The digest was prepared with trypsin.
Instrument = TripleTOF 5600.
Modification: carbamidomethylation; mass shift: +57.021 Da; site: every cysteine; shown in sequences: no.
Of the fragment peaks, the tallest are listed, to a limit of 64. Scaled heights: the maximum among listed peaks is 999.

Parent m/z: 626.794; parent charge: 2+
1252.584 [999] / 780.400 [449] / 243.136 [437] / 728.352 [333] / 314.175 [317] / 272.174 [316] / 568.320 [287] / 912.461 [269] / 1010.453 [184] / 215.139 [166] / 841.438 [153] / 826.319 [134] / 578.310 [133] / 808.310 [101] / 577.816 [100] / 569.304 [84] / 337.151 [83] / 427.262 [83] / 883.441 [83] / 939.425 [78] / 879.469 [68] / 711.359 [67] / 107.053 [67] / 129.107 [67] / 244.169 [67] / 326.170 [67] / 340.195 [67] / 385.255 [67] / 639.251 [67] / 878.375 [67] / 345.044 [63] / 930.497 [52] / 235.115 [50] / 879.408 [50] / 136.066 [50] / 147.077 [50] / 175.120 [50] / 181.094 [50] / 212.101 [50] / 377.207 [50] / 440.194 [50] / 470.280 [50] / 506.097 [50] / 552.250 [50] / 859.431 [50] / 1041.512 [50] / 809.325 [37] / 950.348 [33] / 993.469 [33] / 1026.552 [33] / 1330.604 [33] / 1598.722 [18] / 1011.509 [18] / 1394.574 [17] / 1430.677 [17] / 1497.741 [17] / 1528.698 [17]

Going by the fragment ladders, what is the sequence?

The neutral mass calculated from the precursor m/z 626.794 and charge 2+ is 1251.573 Da.

Series: y; read from: C-terminus; start: water plus a proton (19.018):
y1 175.120: +156.102 = R
y2 272.174: +97.054 = P
y3 385.255: +113.081 = L/I
y4 552.250: +166.995 = S(+79.97)
y6 826.319: +274.069 = tentatively C(+57.02) + N, order unknown
y8 1010.453: +184.134 = tentatively A + L/I, order unknown
Intact peptide (MH+) less the final y ion: 242.13 = tentatively E + L/I, or K + N, order unknown

Beginning at a proton (1.007), read the b ions from the N-terminus:
b2 243.136: +242.129 = tentatively E + L/I, or K + N, order unknown
b3 314.175: +71.039 = A
b4 427.262: +113.087 = L/I

Combined: {242.129}AL{274.069}S(ph)LPR. These steps give only the mass of each gap. L = Leu or Ile.

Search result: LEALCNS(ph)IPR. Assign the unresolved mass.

Gap 242.129 -> LE (242.127)
Gap 274.069 -> C(cam)N (274.074)
Whole peptide: calculated 1251.568 Da, measured 1251.573.

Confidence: 99%
Explained peaks:
| m/z | ion |
|---|---|
| 175.120 | y1 |
| 272.174 | y2 |
| 385.255 | y3 |
| 552.250 | y4 |
| 826.319 | y6 |
| 939.425 | y7 |
| 1010.453 | y8 |
| 243.136 | b2 |
| 314.175 | b3 |
| 427.262 | b4 |
| 568.320 | y5-H3PO4 |
| 728.352 | y6-H3PO4 |
| 808.310 | y6-H2O |
| 841.438 | y7-H3PO4 |
| 912.461 | y8-H3PO4 |
| 1041.512 | y9-H3PO4 |
| 883.441 | b8-H3PO4 |
| 215.139 | a2 |
| 577.816 | p-H3PO4 2+ |
| 1252.584 | p |